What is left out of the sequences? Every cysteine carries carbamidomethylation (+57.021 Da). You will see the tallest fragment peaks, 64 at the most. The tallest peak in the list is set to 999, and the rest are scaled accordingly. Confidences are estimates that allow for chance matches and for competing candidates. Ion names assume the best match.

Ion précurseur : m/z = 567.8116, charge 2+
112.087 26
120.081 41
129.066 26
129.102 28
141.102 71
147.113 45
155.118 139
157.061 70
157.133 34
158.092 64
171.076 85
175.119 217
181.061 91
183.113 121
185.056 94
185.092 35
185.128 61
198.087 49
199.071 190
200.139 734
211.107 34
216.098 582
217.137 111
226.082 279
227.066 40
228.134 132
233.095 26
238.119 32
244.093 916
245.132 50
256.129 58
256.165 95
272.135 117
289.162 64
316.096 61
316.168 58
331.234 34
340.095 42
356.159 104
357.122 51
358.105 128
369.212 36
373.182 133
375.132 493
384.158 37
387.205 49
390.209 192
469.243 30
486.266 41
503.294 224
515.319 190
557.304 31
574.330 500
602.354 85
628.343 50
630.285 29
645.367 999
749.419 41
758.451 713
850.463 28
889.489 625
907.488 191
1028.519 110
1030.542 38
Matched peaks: 147.113 y1 +K | 331.234 y3 +AL | 515.319 y5 +PS | 602.354 y6 +S | 749.419 y7 +F | 850.463 y8 +T | 907.488 y9 +G | 228.134 b2 +NI | 129.102 y1-H2O | 211.107 b2-NH3 | 200.139 a2 | 238.119 int(PSA-H2O) | 256.129 int(PSA) | 369.212 int(PSAL) | 120.081 immonium F
Sequence: NIGTFSPSALK (prob. 99%)
PTMs: none
Precursor error: +0.5 ppm
Bonds covered: 7 of 10
Protein match: Enoyl-[acyl-carrier-protein] reductase, mitochondrial (SFRICE_001181, A0A2H1VVN0)
Residues: 762-772
Taxon: Spodoptera frugiperda
Neutral mass: 1133.609 Da
Order not shown by the fragments: N1-I2, P7-S8, A9-L10

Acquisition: Species listed for the study: Spodoptera frugiperda and Trichoplusia ni. Sample details: strain: Sf21; material: cells; extract: tryptic peptides, high pH reversed-phase prefractionated; method: MaxQuant Andromeda peak list, HCD FTMS. Digestion of the proteins employed trypsin. The peak lists were processed by MaxQuant, which moves fragments of known charge to their 1+ m/z.